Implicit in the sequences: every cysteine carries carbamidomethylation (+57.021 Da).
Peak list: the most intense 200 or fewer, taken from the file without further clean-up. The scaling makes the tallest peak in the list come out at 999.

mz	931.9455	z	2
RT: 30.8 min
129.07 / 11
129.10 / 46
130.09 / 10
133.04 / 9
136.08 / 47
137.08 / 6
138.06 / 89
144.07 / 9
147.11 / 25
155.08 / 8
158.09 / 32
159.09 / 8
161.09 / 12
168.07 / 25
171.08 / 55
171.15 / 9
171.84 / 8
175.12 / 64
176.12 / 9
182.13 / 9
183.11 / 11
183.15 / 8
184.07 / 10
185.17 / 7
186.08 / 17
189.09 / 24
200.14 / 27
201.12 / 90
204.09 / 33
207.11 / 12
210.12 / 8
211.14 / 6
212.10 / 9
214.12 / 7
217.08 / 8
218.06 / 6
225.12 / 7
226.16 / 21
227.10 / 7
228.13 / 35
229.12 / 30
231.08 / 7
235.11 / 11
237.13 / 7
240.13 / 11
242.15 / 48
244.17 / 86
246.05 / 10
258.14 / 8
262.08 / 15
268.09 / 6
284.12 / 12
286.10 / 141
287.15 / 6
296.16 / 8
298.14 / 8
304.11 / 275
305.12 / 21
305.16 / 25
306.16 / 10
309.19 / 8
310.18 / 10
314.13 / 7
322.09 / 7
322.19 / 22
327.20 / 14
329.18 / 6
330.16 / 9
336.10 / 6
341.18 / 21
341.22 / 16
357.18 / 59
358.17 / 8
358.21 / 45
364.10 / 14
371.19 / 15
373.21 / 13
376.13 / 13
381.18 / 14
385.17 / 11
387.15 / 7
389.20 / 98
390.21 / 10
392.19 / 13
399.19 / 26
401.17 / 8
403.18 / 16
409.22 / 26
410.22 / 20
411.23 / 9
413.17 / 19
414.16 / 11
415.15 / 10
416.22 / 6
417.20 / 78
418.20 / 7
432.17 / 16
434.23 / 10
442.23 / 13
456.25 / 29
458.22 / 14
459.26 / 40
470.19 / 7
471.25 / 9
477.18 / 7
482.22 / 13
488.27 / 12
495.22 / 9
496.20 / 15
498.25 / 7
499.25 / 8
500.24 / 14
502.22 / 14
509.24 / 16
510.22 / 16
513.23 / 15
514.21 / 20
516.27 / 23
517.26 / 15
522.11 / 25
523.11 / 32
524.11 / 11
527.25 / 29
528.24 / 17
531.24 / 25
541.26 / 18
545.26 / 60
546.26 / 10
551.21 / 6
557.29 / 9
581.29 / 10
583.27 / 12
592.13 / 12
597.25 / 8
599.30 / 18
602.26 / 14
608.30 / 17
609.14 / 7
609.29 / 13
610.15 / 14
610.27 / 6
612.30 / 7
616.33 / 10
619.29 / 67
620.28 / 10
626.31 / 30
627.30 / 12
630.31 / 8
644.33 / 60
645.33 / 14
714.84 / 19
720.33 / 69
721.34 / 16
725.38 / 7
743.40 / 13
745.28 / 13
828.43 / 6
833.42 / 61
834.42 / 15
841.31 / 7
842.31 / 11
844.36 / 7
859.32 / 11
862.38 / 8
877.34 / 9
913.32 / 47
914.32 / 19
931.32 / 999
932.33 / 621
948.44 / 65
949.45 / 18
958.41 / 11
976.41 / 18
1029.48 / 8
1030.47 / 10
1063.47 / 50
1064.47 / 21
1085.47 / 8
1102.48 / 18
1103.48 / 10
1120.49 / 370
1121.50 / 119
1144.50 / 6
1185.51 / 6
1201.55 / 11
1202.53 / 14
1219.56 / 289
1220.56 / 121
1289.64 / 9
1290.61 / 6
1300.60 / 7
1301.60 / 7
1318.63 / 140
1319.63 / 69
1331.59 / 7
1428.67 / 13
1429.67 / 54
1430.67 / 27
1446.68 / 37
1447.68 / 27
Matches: {"STDIQVVGDDLTCTNPK": "99%"}
Calculated monoisotopic mass: 1861.8728 Da
Explained intensity: 52%
Backbone bonds with an ion: 15 of 16
Order not fixed by the main ion series: S1-T2
Marked peaks: 129.10 [y1-H2O+]; 130.09 [y1-NH3+]; 133.04 [Imm-C(cam)]; 147.11 [y1+]; 161.09 [a2+]; 171.08 [b2-H2O+]; 189.09 [b2+]; 200.14 [internal-QV-CO]; 201.12 [internal-DI-CO]; 212.10 [internal-NP]; 217.08 [internal-TD]; 226.16 [y2-H2O+]; 228.13 [internal-QV]; 229.12 [internal-DI]; 242.15 [internal-IQ]; 244.17 [y2+]; 262.08 [internal-TC]; 286.10 [b3-H2O+]; 304.11 [b3+]; 305.12 [b3+ isotope]; 327.20 [internal-QVV]; 330.16 [internal-TDI]; 341.18 [y3-NH3+]; 341.22 [internal-IQV]; 357.18 [internal-DIQ]; 358.21 [y3+]; 371.19 [internal-VVGD]; 376.13 [internal-CTN]; 387.15 [internal-VGDD]; 389.20 [a4+]; 390.21 [a4+ isotope]; 399.19 [b4-H2O+]; 401.17 [internal-GDDL]; 417.20 [b4+]; 418.20 [b4+ isotope]; 442.23 [y4-NH3+]; 456.25 [internal-DIQV]; 459.26 [y4+]; 517.26 [a5+]; 527.25 [b5-H2O+]; 545.26 [b5+]; 546.26 [b5+ isotope]; 602.26 [y5-NH3+]; 616.33 [a6+]; 619.29 [y5+]; 620.28 [y5+ isotope]; 626.31 [b6-H2O+]; 627.30 [b6-NH3+]; 644.33 [b6+]; 645.33 [b6+ isotope]; 714.84 [y13-H2O++]; 720.33 [y6+]; 721.34 [y6+ isotope]; 725.38 [b7-H2O+]; 743.40 [b7+]; 833.42 [y7+]; 834.42 [y7+ isotope]; 948.44 [y8+]; 949.45 [y8+ isotope]; 1030.47 [b10+]; 1063.47 [y9+]; 1064.47 [y9+ isotope]; 1102.48 [y10-H2O+]; 1103.48 [y10-H2O+ isotope]; 1120.49 [y10+]; 1121.50 [y10+ isotope]; 1201.55 [y11-H2O+]; 1202.53 [y11-NH3+]; 1219.56 [y11+]; 1220.56 [y11+ isotope]; 1318.63 [y12+]; 1319.63 [y12+ isotope]; 1428.67 [y13-H2O+]; 1429.67 [y13-NH3+]; 1430.67 [y13-NH3+ isotope]; 1446.68 [y13+]; 1447.68 [y13+ isotope]

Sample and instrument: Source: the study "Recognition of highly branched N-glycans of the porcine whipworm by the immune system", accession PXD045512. Sample from Trichuris suis. The study characterises N-glycans of the porcine whipworm Trichuris suis and tests their recognition by lectins, C-reactive protein and infected pig sera using a natural glycan microarray. The deposited LC-MS/MS run is a proteomic identification of a selected SDS-PAGE gel band from worm material. Proteins were cut into peptides with trypsin. The instrument in this experiment was Q Exactive.